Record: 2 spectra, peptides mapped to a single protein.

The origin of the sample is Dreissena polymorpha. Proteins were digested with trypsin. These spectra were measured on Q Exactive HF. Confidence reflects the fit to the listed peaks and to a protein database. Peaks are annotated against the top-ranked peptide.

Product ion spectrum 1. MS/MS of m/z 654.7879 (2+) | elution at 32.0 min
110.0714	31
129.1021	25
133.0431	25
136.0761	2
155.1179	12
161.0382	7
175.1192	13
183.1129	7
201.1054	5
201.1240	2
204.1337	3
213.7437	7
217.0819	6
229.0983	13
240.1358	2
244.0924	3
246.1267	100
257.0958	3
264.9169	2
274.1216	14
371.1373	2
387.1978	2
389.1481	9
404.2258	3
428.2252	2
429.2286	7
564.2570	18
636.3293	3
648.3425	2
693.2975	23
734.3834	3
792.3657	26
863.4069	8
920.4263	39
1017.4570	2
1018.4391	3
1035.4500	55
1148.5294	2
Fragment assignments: 175.1192 (y(1) +R), 404.2258 (y(3) +TQ), 564.2570 (y(4) +C[+57.0215]), 693.2975 (y(5) +E), 792.3657 (y(6) +V), 863.4069 (y(7) +A), 920.4263 (y(8) +G), 1035.4500 (y(9) +D), 1148.5294 (y(10) +L), 274.1216 (b(2) +C[+57.0215]L), 389.1481 (b(3) +D), 387.1978 (y(3)-NH3), 1018.4391 (y(9)-NH3), 371.1373 (b(3)-H2O), 133.0431 (a(1)), 246.1267 (a(2)), 244.0924 (int(DGA))
Rank 1: C[+57.0215]LDGAVEC[+57.0215]TQR (99%)

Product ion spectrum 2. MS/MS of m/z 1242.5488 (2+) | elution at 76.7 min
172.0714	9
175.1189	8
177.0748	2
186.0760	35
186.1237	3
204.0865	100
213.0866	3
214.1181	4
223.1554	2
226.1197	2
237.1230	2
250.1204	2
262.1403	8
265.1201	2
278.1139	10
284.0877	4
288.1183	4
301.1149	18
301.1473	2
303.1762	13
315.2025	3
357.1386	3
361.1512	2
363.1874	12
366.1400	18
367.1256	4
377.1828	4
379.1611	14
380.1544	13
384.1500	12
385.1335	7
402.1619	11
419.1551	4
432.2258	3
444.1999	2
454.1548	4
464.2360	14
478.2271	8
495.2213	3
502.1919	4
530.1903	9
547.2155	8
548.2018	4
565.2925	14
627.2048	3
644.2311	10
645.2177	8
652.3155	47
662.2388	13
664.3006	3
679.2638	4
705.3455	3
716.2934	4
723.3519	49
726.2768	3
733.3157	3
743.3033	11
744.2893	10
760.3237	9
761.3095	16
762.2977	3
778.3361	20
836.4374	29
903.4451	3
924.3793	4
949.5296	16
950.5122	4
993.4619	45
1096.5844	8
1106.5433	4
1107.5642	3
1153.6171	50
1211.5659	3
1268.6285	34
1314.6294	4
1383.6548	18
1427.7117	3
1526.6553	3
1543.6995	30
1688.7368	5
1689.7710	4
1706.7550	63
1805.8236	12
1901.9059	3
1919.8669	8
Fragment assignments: 262.1403 (y(2) +DK), 363.1874 (y(3) +T), 464.2360 (y(4) +T), 652.3155 (y(6) +ST), 723.3519 (y(7) +A), 836.4374 (y(8) +L), 949.5296 (y(9) +L), 1096.5844 (y(10) +F), 1153.6171 (y(11) +G), 1268.6285 (y(12) +N[+0.9840]), 1383.6548 (y(13) +D), 1543.6995 (y(14) +C[+57.0215]), 1706.7550 (y(15) +Y), 1805.8236 (y(16) +V), 1919.8669 (y(17) +N), 172.0714 (b(2) +NG), 301.1149 (b(3) +E), 402.1619 (b(4) +T), 679.2638 (b(6) +YN), 778.3361 (b(7) +V), 705.3455 (y(7)-H2O), 1526.6553 (y(14)-NH3), 1688.7368 (y(15)-H2O), 284.0877 (b(3)-NH3), 384.1500 (b(4)-H2O), 385.1335 (b(4)-NH3), 547.2155 (b(5)-H2O), 548.2018 (b(5)-NH3), 662.2388 (b(6)-NH3), 760.3237 (b(7)-H2O), 761.3095 (b(7)-NH3), 924.3793 (b(8)-NH3), 186.1237 (int(NV-CO)), 214.1181 (int(NV)), 237.1230 (int(TY-CO)), 250.1204 (int(YN-CO)), 265.1201 (int(TY)), 278.1139 (int(YN)), 288.1183 (int(GET)), 361.1512 (int(TYN-H2O)), 377.1828 (int(YNV)), 379.1611 (int(TYN)), 478.2271 (int(TYNV))
Rank 1: NGETYNVYC[+57.0215]DN[+0.9840]GFLLASTTTDK (99%)

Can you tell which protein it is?
Sushi, von Willebrand factor type A, EGF and pentraxin domain-containing protein 1 (DPMN_153624, A0A9D4J685).

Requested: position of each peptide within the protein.
NGETYNVYCDNGFLLASTTTDK (282-303), CLDGAVECTQR (1205-1215).

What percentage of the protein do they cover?
Coverage by residue: 33 of 1313 (3%).